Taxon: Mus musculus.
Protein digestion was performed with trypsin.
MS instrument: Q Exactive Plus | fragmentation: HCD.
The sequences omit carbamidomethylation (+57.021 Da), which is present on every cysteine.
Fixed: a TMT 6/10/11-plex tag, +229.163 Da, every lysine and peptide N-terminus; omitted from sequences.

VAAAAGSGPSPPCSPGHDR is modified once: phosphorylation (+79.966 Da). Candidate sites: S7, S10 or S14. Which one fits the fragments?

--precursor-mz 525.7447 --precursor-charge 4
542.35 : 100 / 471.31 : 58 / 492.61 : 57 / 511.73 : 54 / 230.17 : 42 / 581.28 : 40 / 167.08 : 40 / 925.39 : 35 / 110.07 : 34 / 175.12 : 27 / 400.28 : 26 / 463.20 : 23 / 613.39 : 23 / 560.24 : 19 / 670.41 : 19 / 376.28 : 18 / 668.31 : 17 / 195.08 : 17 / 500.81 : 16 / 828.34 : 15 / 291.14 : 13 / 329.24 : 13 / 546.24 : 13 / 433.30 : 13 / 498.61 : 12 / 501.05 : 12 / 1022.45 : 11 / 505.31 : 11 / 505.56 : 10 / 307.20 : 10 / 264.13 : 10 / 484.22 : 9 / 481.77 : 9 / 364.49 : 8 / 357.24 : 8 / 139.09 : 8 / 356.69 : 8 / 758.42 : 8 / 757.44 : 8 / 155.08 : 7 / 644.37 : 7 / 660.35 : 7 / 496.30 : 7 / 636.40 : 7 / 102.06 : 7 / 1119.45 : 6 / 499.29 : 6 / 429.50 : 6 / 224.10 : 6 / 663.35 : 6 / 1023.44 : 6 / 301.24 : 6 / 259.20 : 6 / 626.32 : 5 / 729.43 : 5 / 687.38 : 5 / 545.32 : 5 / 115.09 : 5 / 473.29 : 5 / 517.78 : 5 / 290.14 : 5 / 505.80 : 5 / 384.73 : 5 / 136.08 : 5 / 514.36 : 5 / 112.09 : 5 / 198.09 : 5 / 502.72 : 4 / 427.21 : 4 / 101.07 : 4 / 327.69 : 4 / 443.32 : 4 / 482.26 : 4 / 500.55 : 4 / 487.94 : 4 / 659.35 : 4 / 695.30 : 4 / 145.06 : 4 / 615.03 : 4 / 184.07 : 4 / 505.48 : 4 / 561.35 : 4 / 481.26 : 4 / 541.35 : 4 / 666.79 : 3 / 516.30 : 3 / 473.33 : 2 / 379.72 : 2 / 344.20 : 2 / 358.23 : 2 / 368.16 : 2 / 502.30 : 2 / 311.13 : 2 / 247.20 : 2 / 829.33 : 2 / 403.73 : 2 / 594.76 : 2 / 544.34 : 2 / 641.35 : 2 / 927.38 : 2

y11^3+ at 429.50 and b7 at 757.44: consistent with S10, not with S7. The modification must be on S10, not on S14, to fit y8^2+ at 463.20, y9^2+ at 511.73 and y8 at 925.39. S10 is the modified position, so the peptide reads VAAAAGSGPS(ph)PPCSPGHDR.

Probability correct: 0.99
Annotation: H immonium (110.07), R-NH3 immonium (112.09), GS internal (145.06), GP internal (155.08), y1 (175.12), intact tag (230.17), y2 (290.14), y5^2+ (291.14), a1 (301.24), b1 (329.24), b2 (400.28), y3 (427.21), y11^3+ (429.50), a3 (443.32), y8^2+ (463.20), b3 (471.31), y4 (484.22), y9-H2O^2+ (502.72), y9^2+ (511.73), a4 (514.36), b4 (542.35), y10-H3PO4^2+ (546.24), y5 (581.28), y11-H3PO4^2+ (594.76), b5 (613.39), y13-H3PO4^2+ (666.79), y6 (668.31), b6 (670.41), y14-H3PO4^2+ (695.30), b7 (757.44), y7 (828.34), y8 (925.39), y9 (1022.45)